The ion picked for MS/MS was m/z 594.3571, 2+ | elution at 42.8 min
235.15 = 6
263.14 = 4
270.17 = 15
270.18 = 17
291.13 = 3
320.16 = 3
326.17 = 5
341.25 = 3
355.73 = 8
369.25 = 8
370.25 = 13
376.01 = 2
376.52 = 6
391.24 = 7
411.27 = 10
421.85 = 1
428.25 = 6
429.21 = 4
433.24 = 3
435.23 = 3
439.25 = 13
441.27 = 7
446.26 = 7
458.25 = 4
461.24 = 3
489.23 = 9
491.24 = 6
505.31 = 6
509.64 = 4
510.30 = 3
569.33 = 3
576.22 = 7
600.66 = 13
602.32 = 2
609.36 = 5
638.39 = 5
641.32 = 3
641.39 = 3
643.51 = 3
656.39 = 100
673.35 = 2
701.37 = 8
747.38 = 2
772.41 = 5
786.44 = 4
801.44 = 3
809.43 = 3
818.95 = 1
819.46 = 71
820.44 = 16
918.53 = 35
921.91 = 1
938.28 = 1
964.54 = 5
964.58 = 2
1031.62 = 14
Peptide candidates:
1. GVIVYPLDIAK	0.99
PTMs: none; Chemical formula: C57H94N12O15; Error: +2.9 ppm; Backbone bonds with an ion: 5 of 10; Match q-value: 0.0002; Protein match: Hypothetical transporter (BruAb1_1484, Q57C22); Protein positions: 492-502; Organism: Brucella abortus
Fragment assignments:
656.39 y6
819.46 y7
918.53 y8
270.18 b3
1031.62 y9
439.25 internal PLDI
369.25 b4
446.26 y4
428.25 y4-H2O
326.17 internal PLD
638.39 y6-H2O
341.25 a4
801.44 y7-H2O

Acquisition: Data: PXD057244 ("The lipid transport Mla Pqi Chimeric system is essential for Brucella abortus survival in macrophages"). The sample material stems from Brucella abortus. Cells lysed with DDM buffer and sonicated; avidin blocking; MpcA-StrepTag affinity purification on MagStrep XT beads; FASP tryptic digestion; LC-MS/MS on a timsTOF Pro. Protease used: trypsin. Acquired on timsTOF Pro.